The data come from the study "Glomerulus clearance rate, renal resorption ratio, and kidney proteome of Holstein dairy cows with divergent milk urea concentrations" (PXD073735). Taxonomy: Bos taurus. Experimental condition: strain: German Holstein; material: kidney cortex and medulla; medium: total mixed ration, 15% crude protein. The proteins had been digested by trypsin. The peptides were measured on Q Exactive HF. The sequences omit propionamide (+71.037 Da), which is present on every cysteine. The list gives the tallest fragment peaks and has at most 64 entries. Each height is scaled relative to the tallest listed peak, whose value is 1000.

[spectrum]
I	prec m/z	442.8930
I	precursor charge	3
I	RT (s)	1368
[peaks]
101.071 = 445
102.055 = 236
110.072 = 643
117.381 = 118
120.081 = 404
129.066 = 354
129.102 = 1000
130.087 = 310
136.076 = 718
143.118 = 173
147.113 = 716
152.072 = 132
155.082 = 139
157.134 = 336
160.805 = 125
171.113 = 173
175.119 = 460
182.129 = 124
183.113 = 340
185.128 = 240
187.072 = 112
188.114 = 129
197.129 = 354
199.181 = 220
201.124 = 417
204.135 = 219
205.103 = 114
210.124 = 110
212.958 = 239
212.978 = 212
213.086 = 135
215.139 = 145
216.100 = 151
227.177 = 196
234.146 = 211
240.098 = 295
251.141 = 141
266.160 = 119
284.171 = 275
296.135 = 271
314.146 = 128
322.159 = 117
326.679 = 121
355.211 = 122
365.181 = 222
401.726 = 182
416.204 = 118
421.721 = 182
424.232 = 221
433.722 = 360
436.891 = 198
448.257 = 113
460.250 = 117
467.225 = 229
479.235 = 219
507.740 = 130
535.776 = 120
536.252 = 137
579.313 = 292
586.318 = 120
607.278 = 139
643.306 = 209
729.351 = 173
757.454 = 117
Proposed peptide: QQLDLTEHQSK
P(correct): 99%
Competing matches: none
Modified residues: none; Molecular formula: C55H91N17O21; Monoisotopic mass: 1325.6575 Da; Error: -0.3 ppm; Bond coverage: 6 of 10; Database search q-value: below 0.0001; Protein: Golgin A3 (GOLGA3, A0AAA9SFD3); Neutral mass: 1325.657 Da; Residues the ladder does not order: T6-Q9
Fragment ions: y1+ 147.113; y2+ 234.146; y6+ 729.351; y6++ 365.181; y7++ 421.721; y8++ 479.235; y9++ 535.776; y1-H2O+ 129.102; y1-NH3+ 130.087; b2-NH3+ 240.098; b4-H2O+ 467.225; a1+ 101.071; precursor-H2O+++ 436.891; imm E 102.055; imm H 110.072